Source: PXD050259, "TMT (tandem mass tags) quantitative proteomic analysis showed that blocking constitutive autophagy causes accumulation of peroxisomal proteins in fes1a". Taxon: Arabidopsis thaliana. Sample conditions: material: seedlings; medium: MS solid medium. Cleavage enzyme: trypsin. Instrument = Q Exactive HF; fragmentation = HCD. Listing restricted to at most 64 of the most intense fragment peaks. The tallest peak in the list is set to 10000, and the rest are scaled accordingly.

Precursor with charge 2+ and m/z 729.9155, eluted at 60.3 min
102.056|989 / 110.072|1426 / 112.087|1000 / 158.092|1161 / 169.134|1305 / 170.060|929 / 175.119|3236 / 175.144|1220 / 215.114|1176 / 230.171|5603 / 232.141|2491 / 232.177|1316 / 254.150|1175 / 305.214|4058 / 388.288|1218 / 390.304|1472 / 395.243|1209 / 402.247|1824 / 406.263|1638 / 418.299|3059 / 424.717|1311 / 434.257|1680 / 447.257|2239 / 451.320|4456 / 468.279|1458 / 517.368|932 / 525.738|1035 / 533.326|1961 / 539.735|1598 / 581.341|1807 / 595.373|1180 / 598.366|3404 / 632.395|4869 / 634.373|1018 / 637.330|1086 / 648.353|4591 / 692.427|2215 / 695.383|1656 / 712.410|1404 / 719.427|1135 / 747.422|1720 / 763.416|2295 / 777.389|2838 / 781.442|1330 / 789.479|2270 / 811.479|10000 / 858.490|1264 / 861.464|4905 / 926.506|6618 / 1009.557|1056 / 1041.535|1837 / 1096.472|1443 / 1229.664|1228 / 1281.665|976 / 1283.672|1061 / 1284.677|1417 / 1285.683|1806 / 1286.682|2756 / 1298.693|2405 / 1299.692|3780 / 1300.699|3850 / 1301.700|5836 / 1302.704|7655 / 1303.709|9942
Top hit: (tmtpro)-LDDVNPVGLGR
How sure: near certain
Chemical formula: C57[13C]7H108N16[15N]2O20
Monoisotopic mass: 1457.8163 Da
Precursor error: +0.1 ppm
Explained intensity: 39%
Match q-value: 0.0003
Order not fixed by the main ion series: P6-V7, G8-L9
Peak identities:
102.056|989 none / 110.072|1426 none / 112.087|1000 immonium R-NH3 / 158.092|1161 y1-NH3 / 169.134|1305 none / 170.060|929 none / 175.119|3236 y1 / 175.144|1220 none / 215.114|1176 y2-NH3 / 230.171|5603 none / 232.141|2491 y2 / 232.177|1316 none / 254.150|1175 internal PVG / 305.214|4058 whole tag / 388.288|1218 none / 390.304|1472 a1 / 395.243|1209 none / 402.247|1824 y4 / 406.263|1638 none / 418.299|3059 b1 / 424.717|1311 none / 434.257|1680 none / 447.257|2239 none / 451.320|4456 none / 468.279|1458 none / 517.368|932 none / 525.738|1035 none / 533.326|1961 b2 / 539.735|1598 none / 581.341|1807 y6-NH3 / 595.373|1180 none / 598.366|3404 y6 / 632.395|4869 none / 634.373|1018 none / 637.330|1086 none / 648.353|4591 b3 / 692.427|2215 none / 695.383|1656 y7-NH3 / 712.410|1404 y7 / 719.427|1135 a4 / 747.422|1720 b4 / 763.416|2295 none / 777.389|2838 none / 781.442|1330 none / 789.479|2270 none / 811.479|10000 y8 / 858.490|1264 none / 861.464|4905 b5 / 926.506|6618 y9 / 1009.557|1056 none / 1041.535|1837 y10 / 1096.472|1443 none / 1229.664|1228 none / 1281.665|976 none / 1283.672|1061 none / 1284.677|1417 none / 1285.683|1806 none / 1286.682|2756 none / 1298.693|2405 none / 1299.692|3780 none / 1300.699|3850 none / 1301.700|5836 none / 1302.704|7655 none / 1303.709|9942 none
Probable co-eluting peptide: (tmtpro)-IVDPETNNVLPPGSK(tmtpro)/3 at m/z 730.09, with y1 451.320, b2 517.368, y3 595.373, b3 632.395, y4 692.427, y5 789.479, b5 858.490